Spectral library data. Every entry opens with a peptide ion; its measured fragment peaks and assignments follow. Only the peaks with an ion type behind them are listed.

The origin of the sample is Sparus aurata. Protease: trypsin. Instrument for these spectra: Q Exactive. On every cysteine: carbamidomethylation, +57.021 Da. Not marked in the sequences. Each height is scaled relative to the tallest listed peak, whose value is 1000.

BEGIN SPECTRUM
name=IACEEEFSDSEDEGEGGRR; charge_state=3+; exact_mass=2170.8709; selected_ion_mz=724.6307
• 157.133 = 460 = a2
• 175.118 = 346 = y1
• 185.127 = 322 = b2
• 262.084 = 270 = int CE-CO
• 290.079 = 209 = int CE
• 345.157 = 146 = b3
• 380.687 = 248 = y7++
• 419.122 = 197 = int CEE
• 546.237 = 560 = y10++
• 631.325 = 133 = y6
• 647.267 = 259 = y12++
• 720.800 = 500 = y13++
• 760.367 = 233 = y7
• 776.315 = 140 = y14-H2O++
• 785.319 = 535 = y14++
• 840.837 = 206 = y15-H2O++
• 849.840 = 998 = y15++
• 905.358 = 230 = y16-H2O++
• 914.359 = 772 = y16++
• 994.375 = 1000 = y17++
• 1029.897 = 874 = y18++
• 1091.459 = 121 = y10
END SPECTRUM
Estimated confidence: secure

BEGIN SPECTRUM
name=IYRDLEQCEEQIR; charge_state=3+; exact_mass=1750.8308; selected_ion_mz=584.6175
• 133.043 = 362 = imm(C(cam))
• 136.075 = 1000 = imm(Y)
• 175.118 = 694 = y1
• 249.159 = 252 = a2
• 288.202 = 272 = y2
• 416.260 = 387 = y3
• 472.715 = 200 = y7-H2O++
• 545.302 = 864 = y4
• 548.280 = 461 = b4
• 633.370 = 142 = a5
• 661.364 = 405 = b5
• 674.344 = 921 = y5
• 738.346 = 181 = y11++
• 762.411 = 296 = a6
• 790.405 = 962 = b6
• 811.366 = 285 = y12-NH3++
• 819.877 = 393 = y12++
• 834.373 = 923 = y6
• 918.464 = 424 = b7
• 945.406 = 252 = y7-NH3
• 962.432 = 198 = y7
END SPECTRUM
Estimated confidence: secure

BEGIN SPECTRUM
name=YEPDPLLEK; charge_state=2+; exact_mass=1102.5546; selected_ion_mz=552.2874
• 84.045 = 127 = imm(E-H2O)
• 84.081 = 308 = imm(K-NH3)
• 86.097 = 792 = imm(L/I)
• 88.039 = 44 = imm(D)
• 102.055 = 137 = imm(E)
• 129.102 = 324 = y1-H2O
• 130.086 = 138 = y1-NH3
• 136.075 = 1000 = imm(Y)
• 147.112 = 248 = y1
• 183.148 = 52 = int PL-CO
• 185.091 = 124 = int PD-CO
• 211.143 = 88 = int PL
• 213.086 = 176 = int PD
• 258.144 = 53 = y2-H2O
• 265.117 = 601 = a2
• 276.154 = 44 = y2
• 293.112 = 183 = b2
• 324.227 = 54 = int PLL
• 389.237 = 78 = y3
• 406.230 = 141 = y7++
• 423.222 = 77 = int PDPL
• 453.269 = 63 = int PLLE
• 536.307 = 53 = int PDPLL
• 599.374 = 432 = y5
• 665.349 = 52 = int PDPLLE
• 714.399 = 58 = y6
• 811.452 = 246 = y7
END SPECTRUM
Estimated confidence: probable

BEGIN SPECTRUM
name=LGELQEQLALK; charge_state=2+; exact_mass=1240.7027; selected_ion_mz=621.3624
• 86.097 = 1000 = imm(L/I)
• 101.071 = 112 = imm(Q)
• 102.055 = 183 = imm(E)
• 129.102 = 232 = y1-H2O
• 130.086 = 126 = y1-NH3
• 143.118 = 69 = a2
• 147.112 = 266 = y1
• 157.133 = 38 = int LA-CO
• 159.076 = 47 = int GE-CO
• 171.112 = 253 = b2
• 185.128 = 42 = int LA
• 187.071 = 90 = int GE
• 215.139 = 52 = int EL-CO
• 225.123 = 38 = int EL-H2O
• 242.149 = 78 = int LQ
• 243.133 = 41 = int EL
• 258.108 = 41 = int QE
• 260.196 = 94 = y2
• 272.160 = 56 = a3
• 300.155 = 289 = b3
• 331.233 = 95 = y3
• 353.181 = 58 = int ELQ-H2O
• 371.192 = 37 = int ELQ
• 444.317 = 64 = y4
• 572.375 = 54 = y5
• 701.417 = 166 = y6
• 812.451 = 93 = y7-NH3
• 829.476 = 165 = y7
• 942.559 = 127 = y8
• 1128.623 = 85 = y10
END SPECTRUM
Estimated confidence: probable

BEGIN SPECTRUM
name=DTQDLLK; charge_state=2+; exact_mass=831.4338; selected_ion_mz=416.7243
• 74.060 = 500 = imm(T)
• 84.045 = 293 = imm(Q-NH3)
• 84.081 = 467 = imm(K-NH3)
• 86.097 = 1000 = imm(L/I)
• 88.039 = 330 = a1
• 101.071 = 158 = imm(Q)
• 129.102 = 616 = y1-H2O
• 130.086 = 359 = y1-NH3
• 147.112 = 636 = y1
• 189.086 = 532 = a2
• 199.070 = 126 = b2-H2O
• 217.081 = 133 = b2
• 242.185 = 35 = y2-H2O
• 260.196 = 207 = y2
• 357.174 = 118 = int QDL
• 373.279 = 84 = y3
• 442.155 = 41 = b4-H2O
• 488.305 = 159 = y4
• 598.352 = 43 = y5-H2O
• 599.336 = 160 = y5-NH3
• 616.363 = 169 = y5
END SPECTRUM
Estimated confidence: secure

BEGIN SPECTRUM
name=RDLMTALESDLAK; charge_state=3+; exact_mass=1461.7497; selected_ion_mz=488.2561
• 102.055 = 307 = imm(E)
• 104.053 = 421 = imm(M)
• 129.102 = 531 = y1-H2O
• 130.086 = 275 = y1-NH3
• 145.096 = 130 = int TA-CO
• 147.112 = 553 = y1
• 157.133 = 220 = int AL-CO
• 173.091 = 65 = int TA
• 185.127 = 137 = int AL
• 200.138 = 96 = y2-H2O
• 201.122 = 131 = y2-NH3
• 215.138 = 207 = int LE-CO
• 218.149 = 433 = y2
• 229.117 = 77 = int DL
• 243.133 = 175 = int LE
• 272.134 = 280 = b2
• 300.151 = 297 = b5-H2O++
• 314.097 = 98 = int ESD-H2O
• 316.149 = 205 = int SDL
• 331.232 = 298 = y3
• 332.107 = 212 = int ESD
• 335.669 = 78 = b6-H2O++
• 357.223 = 92 = a3
• 385.217 = 634 = b3
• 387.185 = 102 = int SDLA
• 445.190 = 140 = int LESD
• 446.258 = 109 = y4
• 516.258 = 511 = b4
• 533.290 = 646 = y5
• 589.309 = 164 = a5
• 599.294 = 715 = b5-H2O
• 617.304 = 509 = b5
• 644.319 = 352 = y6-H2O
• 660.346 = 561 = a6
• 662.332 = 895 = y6
• 670.331 = 147 = b6-H2O
• 688.340 = 1000 = b6
• 773.429 = 113 = a7
• 775.414 = 467 = y7
• 801.425 = 144 = b7
• 846.449 = 140 = y8
END SPECTRUM
Estimated confidence: secure